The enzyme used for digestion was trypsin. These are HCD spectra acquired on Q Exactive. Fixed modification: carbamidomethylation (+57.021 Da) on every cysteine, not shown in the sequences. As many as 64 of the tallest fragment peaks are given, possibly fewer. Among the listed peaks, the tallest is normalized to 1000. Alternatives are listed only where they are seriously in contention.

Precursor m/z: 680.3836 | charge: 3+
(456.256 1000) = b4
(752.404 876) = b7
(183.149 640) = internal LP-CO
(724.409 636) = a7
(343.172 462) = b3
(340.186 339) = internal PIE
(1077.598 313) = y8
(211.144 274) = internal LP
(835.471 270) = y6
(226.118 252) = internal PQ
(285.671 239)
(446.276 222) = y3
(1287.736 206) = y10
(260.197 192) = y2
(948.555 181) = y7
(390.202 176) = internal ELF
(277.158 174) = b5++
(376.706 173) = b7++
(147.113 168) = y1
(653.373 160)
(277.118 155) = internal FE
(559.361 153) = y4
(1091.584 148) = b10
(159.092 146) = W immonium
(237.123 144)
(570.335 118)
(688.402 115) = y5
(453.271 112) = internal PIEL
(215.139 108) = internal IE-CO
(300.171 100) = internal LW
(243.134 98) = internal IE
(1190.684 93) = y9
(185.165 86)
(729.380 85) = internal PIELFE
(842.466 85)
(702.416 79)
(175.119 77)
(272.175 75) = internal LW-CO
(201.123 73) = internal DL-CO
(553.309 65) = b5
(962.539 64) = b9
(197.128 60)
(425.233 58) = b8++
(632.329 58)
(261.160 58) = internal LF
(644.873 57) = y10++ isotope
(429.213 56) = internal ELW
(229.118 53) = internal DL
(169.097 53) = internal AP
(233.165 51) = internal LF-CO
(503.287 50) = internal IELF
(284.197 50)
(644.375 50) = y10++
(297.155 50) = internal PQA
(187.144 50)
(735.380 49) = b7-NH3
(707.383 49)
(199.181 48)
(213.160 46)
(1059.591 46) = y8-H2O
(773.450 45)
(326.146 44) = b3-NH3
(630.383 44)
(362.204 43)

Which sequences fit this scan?
RADLPQAPIELFELWLK - 99%

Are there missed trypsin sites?
Total missed: 1 (after R1).

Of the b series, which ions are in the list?
b3, b4, b5, b7, b8, b9 and b10.